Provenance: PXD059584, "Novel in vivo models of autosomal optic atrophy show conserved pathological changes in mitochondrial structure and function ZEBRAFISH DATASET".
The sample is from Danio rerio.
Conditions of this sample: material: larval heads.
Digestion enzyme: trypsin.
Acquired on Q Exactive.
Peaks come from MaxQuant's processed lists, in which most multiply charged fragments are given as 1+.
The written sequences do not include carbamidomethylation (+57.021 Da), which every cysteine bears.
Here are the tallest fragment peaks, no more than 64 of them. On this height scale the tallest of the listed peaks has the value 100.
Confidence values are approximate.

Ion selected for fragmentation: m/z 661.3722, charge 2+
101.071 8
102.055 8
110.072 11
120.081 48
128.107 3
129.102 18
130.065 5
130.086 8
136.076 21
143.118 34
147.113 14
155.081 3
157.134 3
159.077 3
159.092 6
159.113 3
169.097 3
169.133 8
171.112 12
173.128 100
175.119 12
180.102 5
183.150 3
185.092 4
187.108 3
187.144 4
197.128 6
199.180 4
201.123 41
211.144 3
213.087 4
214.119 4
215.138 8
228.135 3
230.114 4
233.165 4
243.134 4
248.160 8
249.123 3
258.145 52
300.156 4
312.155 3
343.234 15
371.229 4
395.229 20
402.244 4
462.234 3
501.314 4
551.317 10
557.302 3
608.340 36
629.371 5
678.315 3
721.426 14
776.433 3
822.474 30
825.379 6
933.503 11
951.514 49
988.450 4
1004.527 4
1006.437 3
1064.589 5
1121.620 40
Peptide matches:
  KEIENITVTFK, 0.98
Formula: C60H100N14O19; Intensity explained: 36%; Bonds covered: 5 of 10; Observed mass: 1320.730 Da; Cleavage: one end was not made by the enzyme; Order taken from the database: K1-E2, N5-V8, T9-F10
Fragment assignments: y1 147.11 | y3 395.23 | y7 822.47 | y8 951.51 | y9 1064.59 | b2 258.15 | b3 371.23 | y1-18 129.10 | y1-17 130.09 | y8-18 933.50 | a3 343.23 | imm. E 102.06 | imm. F 120.08